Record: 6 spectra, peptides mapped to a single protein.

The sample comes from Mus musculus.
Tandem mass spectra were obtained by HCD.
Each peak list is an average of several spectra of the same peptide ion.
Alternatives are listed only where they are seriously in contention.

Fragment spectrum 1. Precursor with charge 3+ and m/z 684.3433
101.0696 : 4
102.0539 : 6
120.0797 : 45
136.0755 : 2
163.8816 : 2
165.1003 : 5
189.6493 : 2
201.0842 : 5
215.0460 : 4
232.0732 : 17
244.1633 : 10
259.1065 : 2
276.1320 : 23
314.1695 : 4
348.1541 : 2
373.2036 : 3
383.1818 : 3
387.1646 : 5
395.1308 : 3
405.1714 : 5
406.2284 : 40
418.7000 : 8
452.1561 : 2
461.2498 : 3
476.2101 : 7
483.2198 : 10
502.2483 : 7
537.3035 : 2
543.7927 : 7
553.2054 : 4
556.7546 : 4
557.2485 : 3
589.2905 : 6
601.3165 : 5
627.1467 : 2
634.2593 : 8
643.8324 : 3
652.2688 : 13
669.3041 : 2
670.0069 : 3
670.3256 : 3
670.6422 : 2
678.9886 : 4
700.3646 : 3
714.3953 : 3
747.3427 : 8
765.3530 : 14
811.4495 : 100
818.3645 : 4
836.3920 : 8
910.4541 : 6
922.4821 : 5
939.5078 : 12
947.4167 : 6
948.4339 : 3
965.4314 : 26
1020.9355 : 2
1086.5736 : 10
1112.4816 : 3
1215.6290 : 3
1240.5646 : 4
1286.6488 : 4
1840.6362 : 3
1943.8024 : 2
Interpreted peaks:
- y2, 244.1633
- y3, 373.2036
- y4, 502.2483
- y5, 601.3165
- y6, 714.3953
- y7, 811.4495
- y7²⁺, 406.2284
- y8, 939.5078
- y9, 1086.5736
- y9²⁺, 543.7927
- y10, 1215.6290
- y11, 1286.6488
- y11²⁺, 643.8324
- y12²⁺, 700.3646
- y16²⁺, 910.4541
- b2, 232.0732
- b3, 395.1308
- b4, 452.1561
- b5, 553.2054
- b6, 652.2688
- b7, 765.3530
- b8, 836.3920
- b9, 965.4314
- b10, 1112.4816
- b11, 1240.5646
- y8-NH3, 922.4821
- y8-H2O²⁺, 461.2498
- b6-H2O, 634.2593
- b7-H2O, 747.3427
- b8-H2O, 818.3645
- b9-H2O, 947.4167
- int(AE), 201.0842
- int(FQ), 276.1320
- int(LAE), 314.1695
- int(AEF), 348.1541
- int(EFQ-H2O), 387.1646
- int(EFQ), 405.1714
- int(AEFQ), 476.2101
- immonium Q, 101.0696
- immonium E, 102.0539
- immonium F, 120.0797
- immonium Y, 136.0755
- b9-H2O 13C, 948.4339
First choice: AC(+57.02)YGTVLAEFQPLVEEPK
Est. probability: 0.99

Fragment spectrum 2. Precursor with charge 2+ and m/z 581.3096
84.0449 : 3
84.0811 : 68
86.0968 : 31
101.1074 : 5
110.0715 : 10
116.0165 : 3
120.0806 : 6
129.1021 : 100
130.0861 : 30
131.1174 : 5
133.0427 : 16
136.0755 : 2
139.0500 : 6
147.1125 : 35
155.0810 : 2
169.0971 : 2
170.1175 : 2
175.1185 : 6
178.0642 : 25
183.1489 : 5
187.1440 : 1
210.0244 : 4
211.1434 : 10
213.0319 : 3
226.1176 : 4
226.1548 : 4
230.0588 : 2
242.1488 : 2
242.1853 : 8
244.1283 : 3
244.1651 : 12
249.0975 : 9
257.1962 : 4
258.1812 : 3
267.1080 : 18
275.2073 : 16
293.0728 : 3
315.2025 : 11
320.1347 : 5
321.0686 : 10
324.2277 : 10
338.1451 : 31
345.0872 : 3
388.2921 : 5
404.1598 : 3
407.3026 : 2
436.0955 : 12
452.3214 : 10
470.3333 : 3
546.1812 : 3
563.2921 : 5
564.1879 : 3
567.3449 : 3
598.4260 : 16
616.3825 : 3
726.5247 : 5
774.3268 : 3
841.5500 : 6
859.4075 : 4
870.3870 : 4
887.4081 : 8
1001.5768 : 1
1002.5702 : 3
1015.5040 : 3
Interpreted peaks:
- y1, 147.1125
- y2, 275.2073
- y3, 388.2921
- y5, 598.4260
- y6, 726.5247
- y7, 841.5500
- y8, 1001.5768
- b2, 321.0686
- b3, 436.0955
- b4, 564.1879
- b6, 774.3268
- b7, 887.4081
- b8, 1015.5040
- y1-H2O, 129.1021
- y1-NH3, 130.0861
- y2-H2O, 257.1962
- y2-NH3, 258.1812
- b4-H2O, 546.1812
- b7-NH3, 870.3870
- a1, 133.0427
- a2, 293.0728
- a7, 859.4075
- int(PLL), 324.2277
- int(C(+57.02)DK), 404.1598
- int(KPLL), 452.3214
- immonium K-NH3, 84.0811
- immonium L/I, 86.0968
- immonium K, 101.1074
First choice: C(+57.02)C(+57.02)DKPLLKK
Est. probability: 0.99

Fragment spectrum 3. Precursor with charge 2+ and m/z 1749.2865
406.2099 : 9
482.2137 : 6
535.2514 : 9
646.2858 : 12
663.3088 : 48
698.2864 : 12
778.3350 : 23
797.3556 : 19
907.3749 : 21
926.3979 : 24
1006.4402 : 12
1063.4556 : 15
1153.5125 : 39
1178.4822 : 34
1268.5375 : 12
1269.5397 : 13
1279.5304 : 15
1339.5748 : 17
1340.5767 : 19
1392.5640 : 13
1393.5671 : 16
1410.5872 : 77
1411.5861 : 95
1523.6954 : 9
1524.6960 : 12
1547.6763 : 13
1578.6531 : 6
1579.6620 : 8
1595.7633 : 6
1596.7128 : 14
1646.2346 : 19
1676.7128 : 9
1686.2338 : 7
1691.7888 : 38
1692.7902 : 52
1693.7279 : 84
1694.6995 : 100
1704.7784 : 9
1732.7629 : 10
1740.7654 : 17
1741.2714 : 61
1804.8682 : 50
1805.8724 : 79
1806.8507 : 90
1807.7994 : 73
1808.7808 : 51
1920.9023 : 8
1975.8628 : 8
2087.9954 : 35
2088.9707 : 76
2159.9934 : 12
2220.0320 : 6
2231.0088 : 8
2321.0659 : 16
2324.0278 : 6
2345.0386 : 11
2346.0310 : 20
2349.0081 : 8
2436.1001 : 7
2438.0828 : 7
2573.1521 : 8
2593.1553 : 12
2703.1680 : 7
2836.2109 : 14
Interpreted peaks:
- y3, 406.2099
- y4, 535.2514
- y5, 663.3088
- y6, 778.3350
- y7, 907.3749
- y8, 1006.4402
- y9, 1153.5125
- y10, 1268.5375
- y11, 1339.5748
- y13, 1523.6954
- y15, 1691.7888
- y16, 1804.8682
- b4, 482.2137
- b6, 698.2864
- b7, 797.3556
- b8, 926.3979
- b9, 1063.4556
- b10, 1178.4822
- b11, 1279.5304
- b14, 1578.6531
- b22, 2345.0386
- y5-NH3, 646.2858
- b12-H2O, 1392.5640
- b24-H2O, 2573.1521
- precursor-NH3²⁺, 1740.7654
- y10 13C, 1269.5397
- y11 13C, 1340.5767
- b12-H2O 13C, 1393.5671
- y13 13C, 1524.6960
- b14 13C, 1579.6620
- y15 13C, 1692.7902
- precursor-NH3²⁺ 13C, 1741.2714
- y16 13C, 1805.8724
- y16 13C2, 1806.8507
- b22 13C, 2346.0310
First choice: AHC(+57.02)LSEVEHDTMPADLPAIAADFVEDQEVC(+57.02)K
Est. probability: 0.95

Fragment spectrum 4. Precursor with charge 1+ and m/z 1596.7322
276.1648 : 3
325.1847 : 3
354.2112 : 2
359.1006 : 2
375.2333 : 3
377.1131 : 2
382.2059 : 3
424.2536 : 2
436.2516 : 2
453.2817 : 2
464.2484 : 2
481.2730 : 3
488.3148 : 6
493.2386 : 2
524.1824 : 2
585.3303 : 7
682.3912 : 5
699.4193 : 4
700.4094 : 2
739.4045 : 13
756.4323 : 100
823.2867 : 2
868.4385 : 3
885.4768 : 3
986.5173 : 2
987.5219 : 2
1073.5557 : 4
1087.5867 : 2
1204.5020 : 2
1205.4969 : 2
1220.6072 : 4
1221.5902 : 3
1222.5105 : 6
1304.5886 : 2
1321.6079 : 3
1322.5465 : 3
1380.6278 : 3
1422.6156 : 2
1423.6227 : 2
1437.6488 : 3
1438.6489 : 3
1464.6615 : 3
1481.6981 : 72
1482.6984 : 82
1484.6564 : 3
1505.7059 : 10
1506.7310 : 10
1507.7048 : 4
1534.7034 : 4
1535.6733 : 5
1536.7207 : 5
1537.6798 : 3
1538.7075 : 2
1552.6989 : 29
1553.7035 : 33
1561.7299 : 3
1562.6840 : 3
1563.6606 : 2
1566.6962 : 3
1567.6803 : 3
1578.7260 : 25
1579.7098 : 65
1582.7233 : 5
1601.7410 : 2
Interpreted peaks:
- y2, 276.1648
- y3, 375.2333
- y4, 488.3148
- y6, 699.4193
- y7, 756.4323
- y8, 885.4768
- y9, 986.5173
- y10, 1073.5557
- y11, 1220.6072
- y12, 1380.6278
- y13, 1481.6981
- b3, 377.1131
- b4, 524.1824
- b11, 1222.5105
- b12, 1321.6079
- b13, 1422.6156
- y7-NH3, 739.4045
- y8-NH3, 868.4385
- y13-NH3, 1464.6615
- b7-H2O, 823.2867
- b11-H2O, 1204.5020
- b11-NH3, 1205.4969
- precursor-H2O, 1578.7260
- precursor-NH3, 1579.7098
- int(PNL), 325.1847
- int(GPNL), 382.2059
- int(PNLV), 424.2536
- y9 13C, 987.5219
- y11 13C, 1221.5902
- b13 13C, 1423.6227
- y13 13C, 1482.6984
First choice: DTC(+57.02)FSTEGPNLVTR
Est. probability: 0.99

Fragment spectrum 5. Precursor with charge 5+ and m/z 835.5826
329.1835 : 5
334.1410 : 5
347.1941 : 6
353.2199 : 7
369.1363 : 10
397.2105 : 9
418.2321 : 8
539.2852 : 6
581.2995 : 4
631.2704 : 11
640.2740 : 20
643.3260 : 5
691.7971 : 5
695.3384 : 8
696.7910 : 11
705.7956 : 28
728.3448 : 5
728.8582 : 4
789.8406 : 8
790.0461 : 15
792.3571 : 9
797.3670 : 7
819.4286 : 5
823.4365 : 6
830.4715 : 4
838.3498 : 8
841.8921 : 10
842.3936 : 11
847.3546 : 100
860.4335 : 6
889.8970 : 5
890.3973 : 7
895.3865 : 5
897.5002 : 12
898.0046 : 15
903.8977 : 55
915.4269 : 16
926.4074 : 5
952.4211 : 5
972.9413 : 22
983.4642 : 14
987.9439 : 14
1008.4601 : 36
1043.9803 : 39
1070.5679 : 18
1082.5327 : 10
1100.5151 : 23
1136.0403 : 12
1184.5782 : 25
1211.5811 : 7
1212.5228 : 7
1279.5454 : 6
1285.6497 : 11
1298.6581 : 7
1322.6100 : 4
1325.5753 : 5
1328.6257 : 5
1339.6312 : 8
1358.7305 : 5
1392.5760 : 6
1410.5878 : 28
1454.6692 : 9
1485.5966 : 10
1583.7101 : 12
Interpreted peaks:
- y3, 347.1941
- y4, 418.2321
- y5, 581.2995
- y6, 695.3384
- y7, 823.4365
- y8, 983.4642
- y9, 1082.5327
- y10, 1211.5811
- y11, 1339.6312
- y12, 1454.6692
- y13, 1583.7101
- y13²⁺, 792.3571
- y14²⁺, 841.8921
- y15²⁺, 915.4269
- y16²⁺, 972.9413
- y17²⁺, 1008.4601
- y18²⁺, 1043.9803
- y19²⁺, 1100.5151
- y20²⁺, 1136.0403
- y21²⁺, 1184.5782
- y21³⁺, 790.0461
- y35³⁺, 1322.6100
- b3, 369.1363
- b7, 797.3670
- b8, 926.4074
- b11, 1279.5454
- b11²⁺, 640.2740
- b12, 1410.5878
- b12²⁺, 705.7956
- b14²⁺, 789.8406
- b15²⁺, 847.3546
- b16²⁺, 903.8977
- b17²⁺, 952.4211
- b18²⁺, 987.9439
- y3-H2O, 329.1835
- b11-H2O²⁺, 631.2704
- b12-H2O, 1392.5760
- b12-H2O²⁺, 696.7910
- b15-H2O²⁺, 838.3498
- int(ADF), 334.1410
- int(PAIA), 353.2199
- int(PADL), 397.2105
- int(PAIAAD), 539.2852
- y14²⁺ 13C, 842.3936
First choice: AHC(+57.02)LSEVEHDTMPADLPAIAADFVEDQEVC(+57.02)KNYAEAK
Est. probability: 0.99

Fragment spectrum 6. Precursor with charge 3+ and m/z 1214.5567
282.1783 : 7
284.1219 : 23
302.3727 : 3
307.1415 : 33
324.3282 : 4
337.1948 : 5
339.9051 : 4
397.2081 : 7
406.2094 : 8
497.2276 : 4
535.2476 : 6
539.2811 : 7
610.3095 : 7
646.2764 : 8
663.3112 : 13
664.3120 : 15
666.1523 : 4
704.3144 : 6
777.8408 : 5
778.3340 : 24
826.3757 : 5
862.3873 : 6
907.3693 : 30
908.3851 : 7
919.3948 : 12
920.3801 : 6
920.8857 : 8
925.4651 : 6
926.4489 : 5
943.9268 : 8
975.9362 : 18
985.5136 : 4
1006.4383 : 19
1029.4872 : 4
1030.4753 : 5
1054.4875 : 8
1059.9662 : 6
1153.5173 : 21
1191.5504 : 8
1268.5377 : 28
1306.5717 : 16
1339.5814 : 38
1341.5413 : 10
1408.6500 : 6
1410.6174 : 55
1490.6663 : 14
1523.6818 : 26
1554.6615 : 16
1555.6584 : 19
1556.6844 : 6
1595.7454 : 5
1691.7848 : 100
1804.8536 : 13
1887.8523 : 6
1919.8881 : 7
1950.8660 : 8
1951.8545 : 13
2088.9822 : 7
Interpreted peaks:
- y2, 307.1415
- y3, 406.2094
- y4, 535.2476
- y5, 663.3112
- y6, 778.3340
- y7, 907.3693
- y8, 1006.4383
- y9, 1153.5173
- y10, 1268.5377
- y11, 1339.5814
- y12, 1410.6174
- y13, 1523.6818
- y15, 1691.7848
- y16, 1804.8536
- y17, 1919.8881
- y25²⁺, 1408.6500
- b3, 337.1948
- b4, 497.2276
- b5, 610.3095
- b7, 826.3757
- b8, 925.4651
- b9, 1054.4875
- b10, 1191.5504
- b11, 1306.5717
- b12²⁺, 704.3144
- b13, 1554.6615
- b13²⁺, 777.8408
- b16²⁺, 919.3948
- b17, 1950.8660
- b17²⁺, 975.9362
- b19²⁺, 1059.9662
- y5-NH3, 646.2764
- b13-CH4SO, 1490.6663
- int(LPA), 282.1783
- int(PAD), 284.1219
- int(PADL), 397.2081
- int(PAIAAD), 539.2811
- y7 13C, 908.3851
- b13 13C, 1555.6584
- b13 13C2, 1556.6844
- b17 13C, 1951.8545
First choice: KAHC(+57.02)LSEVEHDTM(+15.99)PADLPAIAADFVEDQEVC(+57.02)K
Est. probability: 0.99

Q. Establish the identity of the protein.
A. Albumin (Alb, P07724).

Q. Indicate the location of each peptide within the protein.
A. CCDKPLLKK (302-310), KAHCLSEVEHDTMPADLPAIAADFVEDQEVCK (310-341), AHCLSEVEHDTMPADLPAIAADFVEDQEVCK (311-341), AHCLSEVEHDTMPADLPAIAADFVEDQEVCKNYAEAK (311-347), ACYGTVLAEFQPLVEEPK (392-409), DTCFSTEGPNLVTR (589-602).

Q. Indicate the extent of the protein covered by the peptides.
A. Together they cover 78 out of 608 residues (13%).